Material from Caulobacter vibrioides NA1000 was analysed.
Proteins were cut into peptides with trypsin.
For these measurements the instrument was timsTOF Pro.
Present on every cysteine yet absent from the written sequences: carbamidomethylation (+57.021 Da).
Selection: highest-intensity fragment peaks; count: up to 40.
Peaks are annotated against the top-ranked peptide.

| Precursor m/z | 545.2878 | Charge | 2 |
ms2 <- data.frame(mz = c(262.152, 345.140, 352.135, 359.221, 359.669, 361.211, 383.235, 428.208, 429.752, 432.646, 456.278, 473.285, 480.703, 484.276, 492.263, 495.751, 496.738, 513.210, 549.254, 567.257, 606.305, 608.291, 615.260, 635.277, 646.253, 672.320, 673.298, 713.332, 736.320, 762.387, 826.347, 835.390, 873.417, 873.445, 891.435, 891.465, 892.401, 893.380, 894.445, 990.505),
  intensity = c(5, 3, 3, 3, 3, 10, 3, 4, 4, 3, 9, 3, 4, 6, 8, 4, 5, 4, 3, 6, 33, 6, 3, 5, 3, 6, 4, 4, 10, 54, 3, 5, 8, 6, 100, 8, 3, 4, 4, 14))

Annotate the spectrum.
891.44  y8
762.39  y7
606.31  y5
990.51  y9
456.28  a5
492.26  y4
873.42  y8-H2O
484.28  b5
262.15  y2
495.75  y9(2+)

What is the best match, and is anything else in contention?
VVEGVNMVSR
Confidence: very high, 99%

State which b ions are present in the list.
b5.

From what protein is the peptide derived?
Large ribosomal subunit protein uL24 (rplX, B8H4E5), residues 36 to 45.